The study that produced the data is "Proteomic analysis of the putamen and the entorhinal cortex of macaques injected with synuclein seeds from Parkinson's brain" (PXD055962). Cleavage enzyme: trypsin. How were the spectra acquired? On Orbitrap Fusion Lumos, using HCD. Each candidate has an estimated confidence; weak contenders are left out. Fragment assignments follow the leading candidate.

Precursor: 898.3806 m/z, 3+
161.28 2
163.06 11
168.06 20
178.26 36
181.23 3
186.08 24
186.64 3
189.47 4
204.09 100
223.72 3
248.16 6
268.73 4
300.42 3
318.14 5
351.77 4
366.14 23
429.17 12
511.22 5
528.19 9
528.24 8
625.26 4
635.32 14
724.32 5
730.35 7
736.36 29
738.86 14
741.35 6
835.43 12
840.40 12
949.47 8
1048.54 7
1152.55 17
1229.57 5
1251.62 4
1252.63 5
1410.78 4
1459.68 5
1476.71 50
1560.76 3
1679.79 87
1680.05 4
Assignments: 248.16 y_2, 635.32 y_5, 736.36 y_6, 835.43 y_7, 949.47 y_8, 1048.54 y_9, 429.17 b_4, 528.24 b_5, 741.35 b_7, 511.22 b_5-17, 625.26 b_6-17, 724.32 b_7-17, 168.06 HexNAc-2H2O, 186.08 HexNAc-H2O, 204.09 HexNAc, 366.14 HexHexNAc, 528.19 Hex2HexNAc, 738.86 Y0^2, 840.40 Y1^2, 1476.71 Y0, 1679.79 Y1
Matches:
1. ADNQVN[Glycan:HexNAc2Hex5]VTC[Carbamidomethyl]QVTK (strong)
Elemental formula: C105H177N21O58S | Calculated monoisotopic mass: 2692.1267 Da | Mass error: -2.5 ppm | Residues whose order the peaks leave open: A1-Q4, C9-V11, T12-K13